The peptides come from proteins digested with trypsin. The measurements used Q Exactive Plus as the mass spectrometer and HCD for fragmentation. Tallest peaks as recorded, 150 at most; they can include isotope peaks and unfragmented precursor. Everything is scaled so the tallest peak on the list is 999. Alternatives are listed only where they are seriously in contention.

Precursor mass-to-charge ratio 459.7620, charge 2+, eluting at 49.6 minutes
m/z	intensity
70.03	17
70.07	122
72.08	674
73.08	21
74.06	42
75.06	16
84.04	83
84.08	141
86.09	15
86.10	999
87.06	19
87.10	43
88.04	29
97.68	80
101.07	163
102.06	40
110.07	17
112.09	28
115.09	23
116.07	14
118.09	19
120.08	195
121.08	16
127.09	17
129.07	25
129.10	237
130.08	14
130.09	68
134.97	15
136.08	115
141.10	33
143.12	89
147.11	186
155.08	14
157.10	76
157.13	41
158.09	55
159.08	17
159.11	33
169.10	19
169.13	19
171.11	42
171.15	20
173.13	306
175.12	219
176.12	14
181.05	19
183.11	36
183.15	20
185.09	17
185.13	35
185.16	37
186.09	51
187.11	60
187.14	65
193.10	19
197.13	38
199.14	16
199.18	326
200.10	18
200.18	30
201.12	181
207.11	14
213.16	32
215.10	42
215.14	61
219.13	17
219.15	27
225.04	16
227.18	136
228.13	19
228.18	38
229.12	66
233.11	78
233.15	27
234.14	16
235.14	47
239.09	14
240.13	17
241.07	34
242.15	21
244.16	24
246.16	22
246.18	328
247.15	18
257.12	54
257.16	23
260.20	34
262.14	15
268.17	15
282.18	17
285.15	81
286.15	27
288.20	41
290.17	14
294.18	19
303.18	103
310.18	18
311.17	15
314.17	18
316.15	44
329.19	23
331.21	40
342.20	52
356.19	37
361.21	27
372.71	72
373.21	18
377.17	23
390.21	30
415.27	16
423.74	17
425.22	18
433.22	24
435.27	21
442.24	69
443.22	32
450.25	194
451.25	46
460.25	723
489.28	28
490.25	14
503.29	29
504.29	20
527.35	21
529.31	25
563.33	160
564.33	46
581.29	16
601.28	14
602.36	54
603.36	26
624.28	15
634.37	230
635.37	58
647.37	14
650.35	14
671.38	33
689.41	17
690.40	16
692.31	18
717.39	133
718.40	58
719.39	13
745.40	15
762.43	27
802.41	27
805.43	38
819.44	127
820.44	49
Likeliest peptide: VGQAIFGAR (99%)
Modifications: none; Calculated monoisotopic mass: 917.5083 Da; Mass error: +1.2 ppm; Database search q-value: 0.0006; Observed mass: 917.509 Da; Order not fixed by the main ion series: none
Peak identities: 175.12 is y_1; 246.16 is y_2; 303.18 is y_3; 450.25 is y_4; 563.33 is y_5; 634.37 is y_6; 762.43 is y_7; 819.44 is y_8; 157.10 is b_2; 285.15 is b_3; 356.19 is b_4; 158.09 is y_1-NH3; 286.15 is y_3-NH3; 433.22 is y_4-NH3; 745.40 is y_7-NH3; 129.10 is a_2; 257.16 is a_3; 129.07 is int GA; 157.13 is int AI-CO; 185.13 is int AI; 186.09 is int GQ; 200.10 is int QA; 257.12 is int GQA; 72.08 is Imm-V; 84.04 is Imm-Q-NH3; 86.10 is Imm-L/I; 101.07 is Imm-Q; 112.09 is Imm-R-NH3; 120.08 is Imm-F; 73.08 is Imm-V iso1; 87.10 is Imm-L/I iso1; 121.08 is Imm-F iso1; 176.12 is y_1 iso1; 451.25 is y_4 iso1; 564.33 is y_5 iso1; 635.37 is y_6 iso1; 820.44 is y_8 iso1